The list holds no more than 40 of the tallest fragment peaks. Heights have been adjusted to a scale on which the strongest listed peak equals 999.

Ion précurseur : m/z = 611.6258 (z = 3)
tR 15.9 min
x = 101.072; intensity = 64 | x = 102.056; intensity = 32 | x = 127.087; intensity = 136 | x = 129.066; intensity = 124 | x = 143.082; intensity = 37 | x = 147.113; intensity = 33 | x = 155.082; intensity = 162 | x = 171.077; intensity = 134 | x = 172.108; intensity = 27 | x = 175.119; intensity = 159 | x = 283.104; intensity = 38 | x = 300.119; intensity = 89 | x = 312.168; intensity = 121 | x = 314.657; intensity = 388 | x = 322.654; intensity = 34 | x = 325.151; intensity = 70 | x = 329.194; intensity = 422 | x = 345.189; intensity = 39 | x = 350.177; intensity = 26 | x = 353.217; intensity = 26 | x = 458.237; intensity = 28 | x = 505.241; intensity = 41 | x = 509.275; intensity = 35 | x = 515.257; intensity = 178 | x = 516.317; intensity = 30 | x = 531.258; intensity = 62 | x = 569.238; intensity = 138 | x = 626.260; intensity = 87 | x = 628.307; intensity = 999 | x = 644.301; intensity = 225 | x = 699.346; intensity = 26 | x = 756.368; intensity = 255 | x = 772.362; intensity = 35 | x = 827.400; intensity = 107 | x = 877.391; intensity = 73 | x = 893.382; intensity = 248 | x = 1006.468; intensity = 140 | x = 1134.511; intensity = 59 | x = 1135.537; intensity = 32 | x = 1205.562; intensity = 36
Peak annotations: 102.056 Imm-E | 127.087 a2 | 155.082 b2 | 175.119 y1 | 325.151 b4 | 350.177 y7^2+ | 505.241 y5 | 509.275 internal PP(ox)GLAG | 569.238 b6 | 626.260 b7 | 699.346 y7 | 756.368 y8 | 772.362 b9-64 | 827.400 y9 | 893.382 b10 | 1006.468 b11 | 1134.511 b13
Peptide candidates:
1. GPP(ox)GPM(ox)GPP(ox)GLAGPPGESGR | 55%
2. GPP(ox)GP(ox)MGPP(ox)GLAGPPGESGR | 5%

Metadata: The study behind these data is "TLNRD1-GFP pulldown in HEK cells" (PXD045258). Species: Homo sapiens. Recorded for this sample: strain: HEK293T; material: cell lysate; genotype: transient expression of GFP-TLNRD1; treatment: GFP-TLNRD1 bait; medium: DMEM with 10% fetal bovine serum; extract: GFP-Trap pulldown. Protease used: trypsin. Instrument: Orbitrap Fusion Lumos (fragmentation by HCD).